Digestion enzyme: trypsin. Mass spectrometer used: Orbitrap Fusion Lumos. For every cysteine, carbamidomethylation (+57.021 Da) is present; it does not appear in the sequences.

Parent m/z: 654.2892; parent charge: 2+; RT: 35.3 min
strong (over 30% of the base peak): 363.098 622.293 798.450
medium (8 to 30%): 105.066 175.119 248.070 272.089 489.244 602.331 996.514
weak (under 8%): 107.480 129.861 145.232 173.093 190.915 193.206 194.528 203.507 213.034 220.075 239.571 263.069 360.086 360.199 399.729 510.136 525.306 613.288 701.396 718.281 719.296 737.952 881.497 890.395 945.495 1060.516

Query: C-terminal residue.
Arginine, i.e. R.

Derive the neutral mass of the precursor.
The m/z less the proton mass (1.00728), all multiplied by 2, is 1306.564 Da.

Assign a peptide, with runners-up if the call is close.
SCDM(+15.99)PVLENAR 0.99

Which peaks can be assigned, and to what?
ion	m/z
y1	175.119
a2	220.075
b2	248.070
DM(+15.99) internal	263.069
y3	360.199
b3	363.098
y7++	399.729
y4	489.244
b4	510.136
y5	602.331
p-CH4SO++	622.293
y6	701.396
y7	798.450
y8	945.495
y9-CH4SO	996.514
y9	1060.516

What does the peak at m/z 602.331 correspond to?
It is y5 at m/z 602.331: the last 5 residues (LENAR), charge 1+.